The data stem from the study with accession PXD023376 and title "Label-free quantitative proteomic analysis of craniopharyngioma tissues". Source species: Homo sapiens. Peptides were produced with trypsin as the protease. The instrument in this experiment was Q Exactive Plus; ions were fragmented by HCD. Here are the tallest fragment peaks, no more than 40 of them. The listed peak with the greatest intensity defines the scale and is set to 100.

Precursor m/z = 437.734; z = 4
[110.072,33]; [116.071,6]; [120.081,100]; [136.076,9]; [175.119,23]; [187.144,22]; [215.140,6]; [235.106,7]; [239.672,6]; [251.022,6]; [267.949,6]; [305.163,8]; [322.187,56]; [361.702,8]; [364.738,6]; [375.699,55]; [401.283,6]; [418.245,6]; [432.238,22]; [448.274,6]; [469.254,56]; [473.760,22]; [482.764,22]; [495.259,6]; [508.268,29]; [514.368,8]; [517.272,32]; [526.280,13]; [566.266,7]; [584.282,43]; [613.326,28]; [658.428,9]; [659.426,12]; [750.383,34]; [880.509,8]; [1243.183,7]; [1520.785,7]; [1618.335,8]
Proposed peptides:
- VRDIEHLTSLDFFR (0.99)
Monoisotopic mass: 1746.9053 Da | Share of listed intensity explained: 78% | Backbone bonds with an ion: 9 of 13 | Source protein: Autotaxin (ENPP2, Q13822) | Protein's organism: Homo sapiens | Measured neutral mass: 1746.907 Da
Marked peaks:
[110.072,33] immonium H; [116.071,6] ?; [120.081,100] b2-NH3++; [136.076,9] ?; [175.119,23] y1; [187.144,22] int(LT-CO); [215.140,6] int(LT); [235.106,7] ?; [239.672,6] ?; [251.022,6] ?; [267.949,6] ?; [305.163,8] y2-NH3; [322.187,56] y2; [361.702,8] ?; [364.738,6] ?; [375.699,55] b6++; [401.283,6] ?; [418.245,6] ?; [432.238,22] b7++; [448.274,6] ?; [469.254,56] y3; [473.760,22] b8-H2O++; [482.764,22] b8++; [495.259,6] ?; [508.268,29] ?; [514.368,8] ?; [517.272,32] b9-H2O++; [526.280,13] b9++; [566.266,7] y4-H2O; [584.282,43] y4; [613.326,28] b5; [658.428,9] ?; [659.426,12] ?; [750.383,34] b6; [880.509,8] ?; [1243.183,7] ?; [1520.785,7] ?; [1618.335,8] ?